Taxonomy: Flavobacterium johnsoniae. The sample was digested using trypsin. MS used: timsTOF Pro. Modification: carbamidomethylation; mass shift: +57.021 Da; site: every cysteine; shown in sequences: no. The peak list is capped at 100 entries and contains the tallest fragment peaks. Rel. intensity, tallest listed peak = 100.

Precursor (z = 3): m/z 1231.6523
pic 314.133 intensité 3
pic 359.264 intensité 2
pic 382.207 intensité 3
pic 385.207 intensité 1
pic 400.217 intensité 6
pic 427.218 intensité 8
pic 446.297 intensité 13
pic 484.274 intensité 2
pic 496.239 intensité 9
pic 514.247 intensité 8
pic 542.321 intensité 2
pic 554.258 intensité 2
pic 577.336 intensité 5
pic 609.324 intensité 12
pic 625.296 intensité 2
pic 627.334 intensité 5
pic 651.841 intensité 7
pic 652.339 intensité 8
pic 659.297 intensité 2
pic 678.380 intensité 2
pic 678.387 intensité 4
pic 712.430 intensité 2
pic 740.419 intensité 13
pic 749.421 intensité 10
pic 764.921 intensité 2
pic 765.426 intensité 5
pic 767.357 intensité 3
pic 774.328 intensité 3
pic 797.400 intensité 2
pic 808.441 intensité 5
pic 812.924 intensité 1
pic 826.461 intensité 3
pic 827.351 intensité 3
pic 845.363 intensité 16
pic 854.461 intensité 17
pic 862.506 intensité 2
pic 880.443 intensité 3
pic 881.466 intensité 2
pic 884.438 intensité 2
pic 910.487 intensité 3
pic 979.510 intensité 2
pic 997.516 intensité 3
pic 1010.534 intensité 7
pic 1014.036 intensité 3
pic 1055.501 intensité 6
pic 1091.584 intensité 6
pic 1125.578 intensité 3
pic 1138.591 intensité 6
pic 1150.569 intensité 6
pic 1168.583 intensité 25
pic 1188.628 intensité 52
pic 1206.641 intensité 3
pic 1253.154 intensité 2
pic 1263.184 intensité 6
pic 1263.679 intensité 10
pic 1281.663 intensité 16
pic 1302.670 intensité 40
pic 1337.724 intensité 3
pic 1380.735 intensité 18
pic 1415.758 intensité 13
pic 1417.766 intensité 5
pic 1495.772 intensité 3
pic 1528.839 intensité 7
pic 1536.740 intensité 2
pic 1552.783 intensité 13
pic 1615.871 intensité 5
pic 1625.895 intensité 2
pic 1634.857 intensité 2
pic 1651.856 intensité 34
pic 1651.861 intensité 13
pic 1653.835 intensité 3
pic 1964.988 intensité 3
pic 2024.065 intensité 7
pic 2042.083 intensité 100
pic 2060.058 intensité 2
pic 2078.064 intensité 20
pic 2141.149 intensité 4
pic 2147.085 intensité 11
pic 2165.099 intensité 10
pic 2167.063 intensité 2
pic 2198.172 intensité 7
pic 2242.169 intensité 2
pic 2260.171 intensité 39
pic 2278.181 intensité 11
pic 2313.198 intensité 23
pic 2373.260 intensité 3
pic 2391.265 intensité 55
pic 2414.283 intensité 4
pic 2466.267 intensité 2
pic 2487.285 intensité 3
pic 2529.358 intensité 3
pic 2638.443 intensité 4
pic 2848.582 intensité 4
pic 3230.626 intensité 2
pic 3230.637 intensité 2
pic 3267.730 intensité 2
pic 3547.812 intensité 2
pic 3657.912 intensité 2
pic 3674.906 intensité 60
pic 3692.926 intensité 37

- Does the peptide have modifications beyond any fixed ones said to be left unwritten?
  The answer is yes: deamidation on N6.

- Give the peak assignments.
  359.264 y3 +VLK, 446.297 y4 +S, 577.336 y5 +M, 678.387 y6 +T, 749.421 y7 +A, 862.506 y8 +I, 1091.584 y10 +ND, 1188.628 y11 +P, 1302.670 y12 +N, 651.841 y12++, 1415.758 y13 +I, 1528.839 y14 +L, 764.921 y14++, 1615.871 y15 +S, 808.441 y15++, 2042.083 y19, 2141.149 y20 +V, 2198.172 y21 +G, 2313.198 y22 +D, 1206.641 y23++ +V, 1263.184 y24++ +L, 2638.443 y25 +I, 2848.582 y27 +PL, 400.217 b5, 659.297 b8 +N[+0.9840]GS, 774.328 b9 +D, 845.363 b10 +A, 1055.501 b12 +PL, 1168.583 b13 +I, 1281.663 b14 +L, 1380.735 b15 +V, 1495.772 b16 +D, 1552.783 b17 +G, 1651.856 b18 +V, 1964.988 b21 +PTD, 2078.064 b22 +L, 2165.099 b23 +S, 2278.181 b24 +L, 2391.265 b25 +I, 2024.065 y19-H2O, 3547.812 y35-NH3, 382.207 b5-H2O, 554.258 b7-H2O, 827.351 b10-H2O, 1150.569 b13-H2O, 2060.058 b22-H2O, 2147.085 b23-H2O, 2260.171 b24-H2O, 2373.260 b25-H2O, 2487.285 b26-H2O, 3230.626 b33-NH3, 3692.926 precursor, 314.133 internal-PTD, 385.207 internal-LVDG, 427.218 internal-PTDL, 514.247 internal-PTDLS, 627.334 internal-PTDLSL, 652.339 y12++ iso1, 1263.679 y24++ iso1

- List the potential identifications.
  GAGTIN[+0.9840]GSDAPLILVDGVPTDLSLINPNDIATMSVLK
Assignment confidence: 95%
Other possibilities: none in contention

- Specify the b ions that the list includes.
  b5, b8, b9, b10, b12, b13, b14, b15, b16, b17, b18, b21, b22, b23, b24 and b25.

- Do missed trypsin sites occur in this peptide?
  Count: 0.